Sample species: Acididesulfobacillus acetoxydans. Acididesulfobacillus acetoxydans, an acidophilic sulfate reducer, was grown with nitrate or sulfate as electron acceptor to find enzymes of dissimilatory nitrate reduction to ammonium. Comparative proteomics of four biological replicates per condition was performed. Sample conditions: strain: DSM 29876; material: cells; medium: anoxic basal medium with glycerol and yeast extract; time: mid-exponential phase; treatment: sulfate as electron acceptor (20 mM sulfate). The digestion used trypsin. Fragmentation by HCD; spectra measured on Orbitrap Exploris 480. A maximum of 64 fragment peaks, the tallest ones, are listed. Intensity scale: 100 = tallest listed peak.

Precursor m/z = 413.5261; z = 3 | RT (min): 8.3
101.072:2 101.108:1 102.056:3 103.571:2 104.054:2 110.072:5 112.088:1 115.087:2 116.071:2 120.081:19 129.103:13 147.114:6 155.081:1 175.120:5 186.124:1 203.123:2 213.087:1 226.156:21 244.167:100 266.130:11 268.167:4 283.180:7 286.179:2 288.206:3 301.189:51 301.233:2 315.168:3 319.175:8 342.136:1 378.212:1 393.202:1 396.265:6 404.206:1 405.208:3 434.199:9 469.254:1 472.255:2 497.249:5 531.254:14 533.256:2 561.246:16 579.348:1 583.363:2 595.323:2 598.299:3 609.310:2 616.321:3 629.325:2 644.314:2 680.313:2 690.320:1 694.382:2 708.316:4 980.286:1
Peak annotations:
| m/z | ion |
|---|---|
| 175.120 | y1 |
| 319.175 | y3 |
| 434.199 | y4 |
| 531.254 | y5 |
| 266.130 | y5 2+ |
| 561.246 | b5 |
| 708.316 | b6 |
| 497.249 | b5-CH4SO |
| 644.314 | b6-CH4SO |
| 533.256 | a5 |
| 102.056 | immonium E |
| 104.054 | immonium M |
| 112.088 | immonium R-NH3 |
| 120.081 | immonium F |
Ranked matches:
- M(ox)RAGEFPDGSR (0.99)
Formula: C50H79N17O18S | Monoisotopic mass: 1237.5510 Da | Mass error: +4.4 ppm | Bonds covered: 5 of 10 | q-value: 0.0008 | Protein match: Glutamine--tRNA ligase (glnS, A0A8S0VX68) | Residues: 170-180 | Measured neutral mass: 1237.556 Da | Residues the ladder does not order: M1-E5, G9-S10